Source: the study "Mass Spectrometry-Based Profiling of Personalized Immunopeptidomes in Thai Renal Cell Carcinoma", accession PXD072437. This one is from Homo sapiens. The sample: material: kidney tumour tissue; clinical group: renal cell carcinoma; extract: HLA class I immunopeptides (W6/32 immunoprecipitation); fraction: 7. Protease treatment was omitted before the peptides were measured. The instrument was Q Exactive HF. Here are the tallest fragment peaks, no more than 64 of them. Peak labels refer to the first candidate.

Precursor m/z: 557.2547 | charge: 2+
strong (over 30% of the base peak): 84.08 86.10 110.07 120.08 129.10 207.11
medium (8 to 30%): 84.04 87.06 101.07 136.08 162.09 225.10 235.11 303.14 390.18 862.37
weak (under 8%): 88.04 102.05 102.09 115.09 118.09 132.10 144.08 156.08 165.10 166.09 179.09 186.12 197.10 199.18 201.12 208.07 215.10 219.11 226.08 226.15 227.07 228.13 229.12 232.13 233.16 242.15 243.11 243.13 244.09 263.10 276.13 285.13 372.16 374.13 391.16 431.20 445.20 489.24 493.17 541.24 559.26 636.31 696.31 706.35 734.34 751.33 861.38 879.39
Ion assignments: 84.04 Imm-Q-NH3, 88.04 Imm-D, 101.07 Imm-Q, 110.07 Imm-H, 120.08 Imm-F, 166.09 y1, 197.10 internal SH-CO, 207.11 a2, 225.10 internal SH, 235.11 b2, 244.09 internal QD, 263.10 internal DF, 276.13 internal FQ, 285.13 y2-H2O, 303.14 y2, 372.16 y3-H2O, 390.18 y3, 391.16 internal FQD, 431.20 y7-H2O++, 489.24 y4, 636.31 y5, 751.33 y6, 861.38 y7-H2O, 862.37 y7-NH3, 879.39 y7
Peptide candidates:
* SFQDFVSHF [0.99]
PTMs: none
Molecular formula: C53H68N12O15
Theoretical neutral mass: 1112.4927 Da
Precursor error: +1.9 ppm
Share of listed intensity explained: 64%